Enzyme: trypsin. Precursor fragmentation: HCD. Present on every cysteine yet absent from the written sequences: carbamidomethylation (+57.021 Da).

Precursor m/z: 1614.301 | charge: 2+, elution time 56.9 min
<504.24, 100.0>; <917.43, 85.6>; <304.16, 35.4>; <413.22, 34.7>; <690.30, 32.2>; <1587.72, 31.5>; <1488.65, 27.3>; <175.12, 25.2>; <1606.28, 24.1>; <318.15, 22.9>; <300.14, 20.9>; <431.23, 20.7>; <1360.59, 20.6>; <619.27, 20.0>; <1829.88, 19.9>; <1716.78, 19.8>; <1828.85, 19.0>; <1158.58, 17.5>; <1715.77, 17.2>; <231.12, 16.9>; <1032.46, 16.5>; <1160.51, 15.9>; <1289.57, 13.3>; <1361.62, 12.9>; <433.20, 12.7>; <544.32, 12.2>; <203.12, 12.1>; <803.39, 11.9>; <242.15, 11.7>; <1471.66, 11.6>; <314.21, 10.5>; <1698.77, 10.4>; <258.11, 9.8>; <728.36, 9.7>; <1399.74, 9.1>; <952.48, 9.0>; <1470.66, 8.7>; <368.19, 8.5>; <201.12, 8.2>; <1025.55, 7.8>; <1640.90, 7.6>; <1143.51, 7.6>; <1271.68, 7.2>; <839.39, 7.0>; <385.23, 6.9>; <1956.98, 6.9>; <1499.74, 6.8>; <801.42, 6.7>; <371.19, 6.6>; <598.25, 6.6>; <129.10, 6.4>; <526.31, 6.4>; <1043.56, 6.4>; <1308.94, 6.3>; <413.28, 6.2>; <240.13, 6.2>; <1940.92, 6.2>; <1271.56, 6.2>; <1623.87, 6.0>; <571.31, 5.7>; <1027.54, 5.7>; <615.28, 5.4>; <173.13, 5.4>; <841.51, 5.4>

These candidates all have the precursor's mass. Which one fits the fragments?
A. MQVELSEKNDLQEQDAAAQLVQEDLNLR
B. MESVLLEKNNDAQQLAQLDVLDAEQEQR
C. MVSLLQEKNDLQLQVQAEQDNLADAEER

Answer: C

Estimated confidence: confident, 99%
Fragment assignments: 173.13: internal SL-CO, 175.12: y1, 201.12: internal SL, 203.12: a2, 231.12: b2, 242.15: internal LQ, 258.11: internal QE, 300.14: b3-H2O, 304.16: y2, 314.21: internal SLL, 318.15: b3, 371.19: internal LQE, 413.22: b4-H2O, 413.28: internal VSLL, 431.23: b4, 433.20: y3, 504.24: y4, 526.31: b5-H2O, 544.32: b5, 619.27: y5, 690.30: y6, 801.42: b7, 803.39: y7, 917.43: y8, 1025.55: b9-H2O, 1032.46: y9, 1043.56: b9, 1158.58: b10, 1160.51: y10, 1271.56: y11-H2O, 1271.68: b11, 1289.57: y11, 1360.59: y12, 1399.74: b12, 1470.66: y13-H2O, 1471.66: y13-H2O 13C, 1488.65: y13, 1587.72: y14, 1698.77: y15-NH3, 1715.77: y15, 1716.78: y15 13C, 1828.85: y16